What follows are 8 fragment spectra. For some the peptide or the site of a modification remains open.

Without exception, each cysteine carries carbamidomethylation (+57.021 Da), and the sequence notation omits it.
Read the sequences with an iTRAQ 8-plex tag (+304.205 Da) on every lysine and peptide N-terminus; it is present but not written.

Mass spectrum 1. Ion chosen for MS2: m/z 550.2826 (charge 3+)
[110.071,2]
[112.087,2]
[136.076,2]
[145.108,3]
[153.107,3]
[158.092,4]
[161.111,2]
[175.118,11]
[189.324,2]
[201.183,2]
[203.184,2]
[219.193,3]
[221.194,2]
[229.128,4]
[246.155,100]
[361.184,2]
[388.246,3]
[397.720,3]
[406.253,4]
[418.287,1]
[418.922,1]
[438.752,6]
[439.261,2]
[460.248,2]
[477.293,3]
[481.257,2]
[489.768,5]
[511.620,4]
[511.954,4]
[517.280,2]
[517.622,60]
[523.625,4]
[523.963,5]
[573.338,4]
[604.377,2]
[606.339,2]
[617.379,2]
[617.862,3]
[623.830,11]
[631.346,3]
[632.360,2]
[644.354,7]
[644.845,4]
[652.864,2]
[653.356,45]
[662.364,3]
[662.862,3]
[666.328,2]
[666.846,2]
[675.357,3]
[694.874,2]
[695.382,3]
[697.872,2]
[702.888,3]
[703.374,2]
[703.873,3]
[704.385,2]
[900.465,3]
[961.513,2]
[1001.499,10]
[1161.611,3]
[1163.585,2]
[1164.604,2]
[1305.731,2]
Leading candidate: TAES[+79.9663]FRLVDAR
Match probability: 0.99
Molecular formula: C61[13C]7H114N20[15N]O24P
Ions assigned: y1 +R = 175.118; y2 +A = 246.155; y3 +D = 361.184; y4 +V = 460.248; y5 +L = 573.338; y7^2+ +FR = 438.752; b1 +T = 406.253; b2 +A = 477.293; b3 +E = 606.339; b8^2+ = 644.845; y1-NH3 = 158.092; y2-NH3 = 229.128; b4-H3PO4 = 675.357; b6-H3PO4^2+ = 489.768; b9-H3PO4 = 1305.731; b9-H3PO4^2+ = 653.356; parent-H3PO4^3+ = 517.622; R-NH3 immonium = 112.087; y7^2+ isotope = 439.261

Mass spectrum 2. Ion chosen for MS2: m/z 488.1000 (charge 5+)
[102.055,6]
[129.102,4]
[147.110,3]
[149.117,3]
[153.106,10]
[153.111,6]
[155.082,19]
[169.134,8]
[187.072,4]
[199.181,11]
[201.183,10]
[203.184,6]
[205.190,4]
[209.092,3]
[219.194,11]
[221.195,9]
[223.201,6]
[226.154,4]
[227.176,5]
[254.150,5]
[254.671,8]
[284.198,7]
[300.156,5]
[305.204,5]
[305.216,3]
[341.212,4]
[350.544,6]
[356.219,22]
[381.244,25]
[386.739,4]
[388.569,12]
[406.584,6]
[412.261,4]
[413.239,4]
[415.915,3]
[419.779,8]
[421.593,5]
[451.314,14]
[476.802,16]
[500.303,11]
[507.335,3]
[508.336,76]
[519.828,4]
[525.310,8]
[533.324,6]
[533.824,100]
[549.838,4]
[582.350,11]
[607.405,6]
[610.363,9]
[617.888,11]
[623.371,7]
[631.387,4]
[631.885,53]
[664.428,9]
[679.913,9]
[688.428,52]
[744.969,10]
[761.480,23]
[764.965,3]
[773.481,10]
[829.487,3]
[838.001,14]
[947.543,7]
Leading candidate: TKNNPVLIGEPGVGK with an M+1 precursor
Match probability: 0.99
Molecular formula: C88[13C]21H187N28[15N]3O30
Ions assigned: y1 +K = 451.314; y2 +G = 508.336; y2^2+ = 254.671; y3 +V = 607.405; y4 +G = 664.428; y5 +P = 761.480; y5^2+ = 381.244; y7 +GE = 947.543; b2^2+ +TK = 419.779; b3^2+ +N = 476.802; b4^2+ +N = 533.824; b5^2+ +P = 582.350; b6^2+ +V = 631.885; b7^2+ +L = 688.428; b8^2+ +I = 744.969; b9^2+ +G = 773.481; b10^2+ +E = 838.001; b4-NH3^2+ = 525.310; b6-NH3^2+ = 623.371; b7-NH3^2+ = 679.913; b9-NH3^2+ = 764.965; b10-NH3^2+ = 829.487; int. PG = 155.082; int. GE = 187.072; int. LI-CO = 199.181; int. LI = 227.176; int. PGV = 254.150; int. LIG = 284.198; int. IGE = 300.156; int. LIGE = 413.239; E immonium = 102.055; cleaved tag = 305.216

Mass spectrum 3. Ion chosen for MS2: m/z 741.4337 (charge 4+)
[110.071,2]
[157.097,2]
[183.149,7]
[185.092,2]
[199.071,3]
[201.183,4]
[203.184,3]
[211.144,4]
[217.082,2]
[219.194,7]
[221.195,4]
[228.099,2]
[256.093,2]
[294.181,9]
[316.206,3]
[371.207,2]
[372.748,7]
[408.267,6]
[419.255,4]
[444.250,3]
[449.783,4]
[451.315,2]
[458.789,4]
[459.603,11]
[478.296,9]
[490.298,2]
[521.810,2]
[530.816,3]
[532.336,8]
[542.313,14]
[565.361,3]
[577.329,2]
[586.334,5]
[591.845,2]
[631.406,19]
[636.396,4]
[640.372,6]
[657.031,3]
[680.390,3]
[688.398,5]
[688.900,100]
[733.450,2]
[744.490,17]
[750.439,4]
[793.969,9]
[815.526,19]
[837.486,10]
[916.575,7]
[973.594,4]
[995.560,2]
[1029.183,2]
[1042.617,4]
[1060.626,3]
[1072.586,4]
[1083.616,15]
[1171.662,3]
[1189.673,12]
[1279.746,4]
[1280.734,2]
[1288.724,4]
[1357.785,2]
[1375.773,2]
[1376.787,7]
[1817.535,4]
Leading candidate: NIVIATGSEVSPLPPVPVHNAGGK with an M+1 precursor
Match probability: 0.99
Molecular formula: C119[13C]14H221N35[15N]2O38
Ions assigned: y1 +K = 451.315; y3 +GG = 565.361; y4 +A = 636.396; y5 +N = 750.439; y6^2+ +H = 444.250; y8 +PV = 1083.616; y8^2+ = 542.313; y9^2+ +V = 591.845; y10 +P = 1279.746; y10^2+ = 640.372; y11 +P = 1376.787; y11^2+ = 688.900; y11^3+ = 459.603; y13^2+ +PL = 793.969; y14^2+ +S = 837.486; b1 +N = 419.255; b2 +I = 532.336; b3 +V = 631.406; b4 +I = 744.490; b5 +A = 815.526; b6 +T = 916.575; b7 +G = 973.594; b8 +S = 1060.626; b9 +E = 1189.673; b10 +V = 1288.724; b11 +S = 1375.773; y11-NH3^2+ = 680.390; b8-H2O = 1042.617; b9-H2O = 1171.662; int. SP-CO = 157.097; int. PL-CO = 183.149; int. SP = 185.092; int. SE-H2O = 199.071; int. PL = 211.144; int. SE = 217.082; int. PPV = 294.181; int. PPVPV = 490.298; H immonium = 110.071; y10 isotope = 1280.734

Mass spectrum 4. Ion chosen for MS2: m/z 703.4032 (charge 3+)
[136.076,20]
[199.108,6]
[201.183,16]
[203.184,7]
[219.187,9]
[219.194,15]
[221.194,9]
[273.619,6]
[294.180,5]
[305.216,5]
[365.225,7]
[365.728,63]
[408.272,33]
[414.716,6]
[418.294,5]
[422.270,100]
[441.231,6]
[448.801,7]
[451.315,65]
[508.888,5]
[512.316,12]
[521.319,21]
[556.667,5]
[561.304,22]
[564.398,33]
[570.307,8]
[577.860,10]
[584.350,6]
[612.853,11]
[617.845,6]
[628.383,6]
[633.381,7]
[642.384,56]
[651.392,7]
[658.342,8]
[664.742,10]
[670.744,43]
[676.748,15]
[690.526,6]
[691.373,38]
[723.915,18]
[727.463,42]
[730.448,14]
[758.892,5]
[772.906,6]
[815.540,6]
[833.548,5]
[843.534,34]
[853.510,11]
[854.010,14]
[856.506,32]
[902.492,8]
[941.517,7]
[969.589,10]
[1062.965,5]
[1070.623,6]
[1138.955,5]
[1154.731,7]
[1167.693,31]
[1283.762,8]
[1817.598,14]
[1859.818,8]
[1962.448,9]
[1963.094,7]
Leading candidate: IRSS[+79.9663]IPTIEYLK
Match probability: 0.65
Not ruled out: IRS[+79.9663]SIPTIEYLK (prob. 0.30)
Ions assigned (best match): y1 +K = 451.315; y2 +L = 564.398; y3 +Y = 727.463; y4 +E = 856.506; y5 +I = 969.589; y6 +T = 1070.623; y7 +P = 1167.693; y7^2+ = 584.350; b1 +I = 418.294; b4^2+ +RSS[+79.9663] = 414.716; b5 +I = 941.517; b7^2+ +PT = 570.307; b9^2+ +IE = 691.373; b10^2+ +Y = 772.906; y10-H2O^2+ = 758.892; b4-H3PO4 = 730.448; b4-H3PO4^2+ = 365.728; b5-H3PO4 = 843.534; b5-H3PO4^2+ = 422.270; b7-H3PO4^2+ = 521.319; b7-H2O^2+ = 561.304; b8-H3PO4 = 1154.731; b8-H3PO4^2+ = 577.860; b8-H2O^2+ = 617.845; b9-H3PO4 = 1283.762; b9-H3PO4^2+ = 642.384; b10-H3PO4^2+ = 723.915; parent-H3PO4^3+ = 670.744; int. PT = 199.108; int. PTIE = 441.231; Y immonium = 136.076; cleaved tag = 305.216

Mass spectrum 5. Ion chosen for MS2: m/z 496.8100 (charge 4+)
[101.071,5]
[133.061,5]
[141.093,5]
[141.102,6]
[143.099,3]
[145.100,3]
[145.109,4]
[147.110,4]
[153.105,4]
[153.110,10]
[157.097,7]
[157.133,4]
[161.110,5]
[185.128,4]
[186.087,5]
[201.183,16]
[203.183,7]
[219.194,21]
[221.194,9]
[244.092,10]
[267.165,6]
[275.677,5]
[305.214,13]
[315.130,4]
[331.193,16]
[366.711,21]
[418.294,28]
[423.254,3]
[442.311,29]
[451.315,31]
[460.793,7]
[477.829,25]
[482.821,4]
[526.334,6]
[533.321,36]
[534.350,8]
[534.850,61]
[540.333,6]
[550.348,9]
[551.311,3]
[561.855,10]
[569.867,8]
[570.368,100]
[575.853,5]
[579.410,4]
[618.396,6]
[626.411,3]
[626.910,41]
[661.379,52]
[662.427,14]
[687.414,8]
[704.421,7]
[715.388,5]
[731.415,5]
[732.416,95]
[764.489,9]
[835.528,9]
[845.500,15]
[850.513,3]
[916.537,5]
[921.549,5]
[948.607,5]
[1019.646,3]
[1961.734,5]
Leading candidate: IDQALANAKK
Match probability: 0.99
Molecular formula: C67[13C]21H154N23[15N]3O24
Ions assigned: y1 +K = 451.315; y2^2+ +K = 442.311; y3^2+ +A = 477.829; y4^2+ +N = 534.850; y5^2+ +A = 570.368; y6^2+ +L = 626.910; y7^2+ +A = 662.427; b1 +I = 418.294; b2 +D = 533.321; b3 +Q = 661.379; b4 +A = 732.416; b5 +L = 845.500; b6 +A = 916.537; y4-NH3^2+ = 526.334; y5-NH3^2+ = 561.855; y6-NH3^2+ = 618.396; b4-NH3 = 715.388; a4 = 704.421; int. AL-CO = 157.133; int. AL = 185.128; int. AN = 186.087; int. DQ = 244.092; int. DQA = 315.130; Q immonium = 101.071; cleaved tag = 305.214

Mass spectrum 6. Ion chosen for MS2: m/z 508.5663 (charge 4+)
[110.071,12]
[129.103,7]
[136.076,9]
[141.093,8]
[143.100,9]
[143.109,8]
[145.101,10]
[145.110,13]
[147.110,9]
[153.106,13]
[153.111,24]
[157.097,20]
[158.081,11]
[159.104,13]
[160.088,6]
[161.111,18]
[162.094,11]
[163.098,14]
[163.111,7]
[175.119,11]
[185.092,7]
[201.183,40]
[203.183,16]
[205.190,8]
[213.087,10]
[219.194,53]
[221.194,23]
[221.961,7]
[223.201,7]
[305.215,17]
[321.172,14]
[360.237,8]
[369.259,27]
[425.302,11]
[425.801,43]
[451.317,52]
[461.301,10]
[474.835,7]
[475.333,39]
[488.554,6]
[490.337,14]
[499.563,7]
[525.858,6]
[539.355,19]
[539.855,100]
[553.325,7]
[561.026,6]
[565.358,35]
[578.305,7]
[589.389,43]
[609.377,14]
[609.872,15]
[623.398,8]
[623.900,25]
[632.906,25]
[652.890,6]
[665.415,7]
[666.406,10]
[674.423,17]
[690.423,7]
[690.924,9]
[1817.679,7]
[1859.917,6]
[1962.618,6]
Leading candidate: KIVEVSTTNK
Match probability: 0.99
Molecular formula: C69[13C]21H159N22[15N]3O26
Ions assigned: y1 +K = 451.317; y2 +N = 565.358; y3 +T = 666.406; b1^2+ +K = 369.259; b2^2+ +I = 425.801; b3^2+ +V = 475.333; b4^2+ +E = 539.855; b5^2+ +V = 589.389; b6^2+ +S = 632.906; b6-H2O^2+ = 623.900; b7-H2O^2+ = 674.423; cleaved tag = 305.215

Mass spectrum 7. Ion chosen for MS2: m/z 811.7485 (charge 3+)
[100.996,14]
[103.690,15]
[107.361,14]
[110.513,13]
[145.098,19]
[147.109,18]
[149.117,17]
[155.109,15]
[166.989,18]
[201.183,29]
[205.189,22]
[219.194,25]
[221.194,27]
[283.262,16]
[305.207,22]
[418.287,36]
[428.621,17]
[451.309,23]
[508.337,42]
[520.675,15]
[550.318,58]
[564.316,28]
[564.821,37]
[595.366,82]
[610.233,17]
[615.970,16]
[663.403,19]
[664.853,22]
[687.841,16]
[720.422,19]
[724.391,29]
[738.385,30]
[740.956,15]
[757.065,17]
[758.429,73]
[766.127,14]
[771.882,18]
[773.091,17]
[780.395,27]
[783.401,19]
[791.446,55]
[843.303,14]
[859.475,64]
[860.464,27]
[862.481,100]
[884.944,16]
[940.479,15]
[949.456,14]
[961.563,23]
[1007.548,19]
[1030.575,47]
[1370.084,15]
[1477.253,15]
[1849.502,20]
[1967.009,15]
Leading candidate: unassigned

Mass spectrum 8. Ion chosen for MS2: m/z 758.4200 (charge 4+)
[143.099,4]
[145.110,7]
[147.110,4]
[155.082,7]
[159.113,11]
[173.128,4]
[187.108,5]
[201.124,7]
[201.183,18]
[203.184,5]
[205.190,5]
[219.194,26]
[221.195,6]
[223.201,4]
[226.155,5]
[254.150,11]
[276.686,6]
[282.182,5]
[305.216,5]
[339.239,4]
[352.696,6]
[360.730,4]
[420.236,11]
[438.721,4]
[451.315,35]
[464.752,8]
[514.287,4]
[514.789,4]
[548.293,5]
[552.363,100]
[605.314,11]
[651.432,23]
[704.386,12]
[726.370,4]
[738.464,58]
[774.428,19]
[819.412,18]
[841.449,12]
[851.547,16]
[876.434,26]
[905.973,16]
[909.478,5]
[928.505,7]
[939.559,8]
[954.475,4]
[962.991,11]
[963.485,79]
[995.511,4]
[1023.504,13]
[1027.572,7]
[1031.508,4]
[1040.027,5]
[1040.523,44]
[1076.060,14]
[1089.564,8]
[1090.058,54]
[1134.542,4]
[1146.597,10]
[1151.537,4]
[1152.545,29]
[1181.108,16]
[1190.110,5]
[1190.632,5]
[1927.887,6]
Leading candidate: DQGVDGFEPKEDPGVISVTK with an M+1 precursor
Match probability: 0.99
Molecular formula: C113[13C]21H217N32[15N]3O43
Ions assigned: y1 +K = 451.315; y2 +T = 552.363; y2^2+ = 276.686; y3 +V = 651.432; y4 +S = 738.464; y5 +I = 851.547; y12^2+ = 939.559; b1 +D = 420.236; b2 +Q = 548.293; b3 +G = 605.314; b4 +V = 704.386; b5 +D = 819.412; b6 +G = 876.434; b7 +F = 1023.504; b8 +E = 1152.545; b10^2+ +PK = 841.449; b11^2+ +E = 905.973; b12^2+ +D = 963.485; b14^2+ +PG = 1040.523; b15^2+ +V = 1090.058; b16^2+ +I = 1146.597; b17^2+ +S = 1190.110; y4-H2O^2+ = 360.730; b8-H2O = 1134.542; b12-H2O^2+ = 954.475; b14-H2O^2+ = 1031.508; b17-H2O^2+ = 1181.108; a7 = 995.511; int. PG = 155.082; int. SV-CO = 159.113; int. IS-CO = 173.128; int. SV = 187.108; int. IS = 201.124; int. PGV = 254.150; int. PKED = 774.428; int. PKEDPG = 928.505; cleaved tag = 305.216

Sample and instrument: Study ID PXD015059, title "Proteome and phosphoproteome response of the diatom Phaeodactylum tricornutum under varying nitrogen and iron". Sample from Phaeodactylum tricornutum. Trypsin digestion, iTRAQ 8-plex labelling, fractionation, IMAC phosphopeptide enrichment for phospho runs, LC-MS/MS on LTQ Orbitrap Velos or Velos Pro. The instrument in this experiment was LTQ Orbitrap Velos.